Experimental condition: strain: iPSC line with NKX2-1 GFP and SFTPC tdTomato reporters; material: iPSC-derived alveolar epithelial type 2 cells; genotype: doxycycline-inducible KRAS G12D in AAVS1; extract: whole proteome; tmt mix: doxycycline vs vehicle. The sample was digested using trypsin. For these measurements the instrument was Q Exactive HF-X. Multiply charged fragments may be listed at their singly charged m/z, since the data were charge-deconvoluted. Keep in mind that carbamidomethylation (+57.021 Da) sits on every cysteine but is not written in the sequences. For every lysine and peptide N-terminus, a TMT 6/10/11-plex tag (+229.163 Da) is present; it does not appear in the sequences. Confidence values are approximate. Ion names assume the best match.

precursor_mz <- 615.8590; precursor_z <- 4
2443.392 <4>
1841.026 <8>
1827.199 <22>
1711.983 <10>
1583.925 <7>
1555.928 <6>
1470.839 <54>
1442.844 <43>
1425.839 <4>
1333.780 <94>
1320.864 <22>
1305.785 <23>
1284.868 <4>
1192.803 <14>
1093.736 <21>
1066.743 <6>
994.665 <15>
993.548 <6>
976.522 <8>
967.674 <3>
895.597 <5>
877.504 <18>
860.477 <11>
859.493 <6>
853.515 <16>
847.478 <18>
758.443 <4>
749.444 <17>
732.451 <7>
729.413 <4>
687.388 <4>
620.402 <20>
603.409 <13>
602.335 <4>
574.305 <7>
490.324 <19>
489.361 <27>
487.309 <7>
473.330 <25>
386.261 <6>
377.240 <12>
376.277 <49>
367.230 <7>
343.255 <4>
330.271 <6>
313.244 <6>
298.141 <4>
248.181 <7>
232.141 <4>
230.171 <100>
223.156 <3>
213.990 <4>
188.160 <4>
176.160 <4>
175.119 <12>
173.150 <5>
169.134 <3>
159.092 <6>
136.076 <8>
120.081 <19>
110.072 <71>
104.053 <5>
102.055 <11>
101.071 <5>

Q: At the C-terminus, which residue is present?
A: That is lysine (K).

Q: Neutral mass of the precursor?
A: 2459.407 Da, obtained as 4 × (m/z − 1.00728).

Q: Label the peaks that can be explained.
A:
y1: 376.28
y2: 489.36
y3: 620.40
y4: 749.44
y5: 877.50
b1: 377.24
b2: 490.32
b3: 603.41
b4: 732.45
b5: 847.48
b6: 976.52
b7: 1333.78
b8: 1470.84
b9: 1583.93
b10: 1711.98
b11: 1841.03
y5-18: 859.49
y5-17: 860.48
a7: 1305.79
a8: 1442.84
a9: 1555.93
int. EK: 487.31
int. DEK: 602.34
immonium Q: 101.07
immonium E: 102.06
immonium M: 104.05
immonium H: 110.07
immonium F: 120.08
intact tag: 230.17

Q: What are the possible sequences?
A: {"FLLEDEKHIQEMLK": "99%"}